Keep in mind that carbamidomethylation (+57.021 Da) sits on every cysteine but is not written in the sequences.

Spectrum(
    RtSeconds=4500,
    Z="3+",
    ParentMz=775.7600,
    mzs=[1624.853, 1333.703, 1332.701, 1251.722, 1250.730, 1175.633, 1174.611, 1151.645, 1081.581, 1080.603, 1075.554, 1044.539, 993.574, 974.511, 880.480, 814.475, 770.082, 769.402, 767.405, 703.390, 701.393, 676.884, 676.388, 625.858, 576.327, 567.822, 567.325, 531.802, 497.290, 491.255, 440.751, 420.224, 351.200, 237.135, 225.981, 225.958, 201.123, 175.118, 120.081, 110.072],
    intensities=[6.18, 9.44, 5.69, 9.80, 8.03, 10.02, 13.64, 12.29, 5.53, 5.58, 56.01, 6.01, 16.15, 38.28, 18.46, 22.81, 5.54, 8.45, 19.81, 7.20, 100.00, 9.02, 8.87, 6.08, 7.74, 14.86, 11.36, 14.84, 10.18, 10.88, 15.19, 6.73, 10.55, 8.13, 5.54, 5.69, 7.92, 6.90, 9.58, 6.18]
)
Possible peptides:
- LDRDPGLLLSAVTCLPLASSAR (99%)
Precursor error: +2.6 ppm | Intensity explained: 84% | Bonds covered: 12 of 21 | Precursor neutral mass: 2324.258 Da | Residues whose order the peaks leave open: L1-L7, P16-L17, S19-A21
Explained peaks: 175.118 is y(1), 420.224 is y(4), 491.255 is y(5), 701.393 is y(7), 351.200 is y(7)^2, 814.475 is y(8), 974.511 is y(9), 1075.554 is y(10), 1174.611 is y(11), 1332.701 is y(13), 767.405 is b(7), 880.480 is b(8), 440.751 is b(8)^2, 993.574 is b(9), 497.290 is b(9)^2, 1080.603 is b(10), 1151.645 is b(11), 576.327 is b(11)^2, 1250.730 is b(12), 625.858 is b(12)^2, 676.388 is b(13)^2, 1624.853 is b(15), 531.802 is b(10)-H2O^2, 567.325 is b(11)-H2O^2, 567.822 is b(11)-NH3^2, 201.123 is a(2), 770.082 is precursor-NH3^3, 676.884 is b(13)^2 isotope

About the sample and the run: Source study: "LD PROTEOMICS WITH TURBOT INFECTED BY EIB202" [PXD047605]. The sample under study is from Scophthalmus maximus. Sample details: material: liver lipid droplets; time: 48 hours post-injection; treatment: PBS injection (control). The digesting enzyme was trypsin. Fragment spectra were generated by HCD and measured on Q Exactive HF.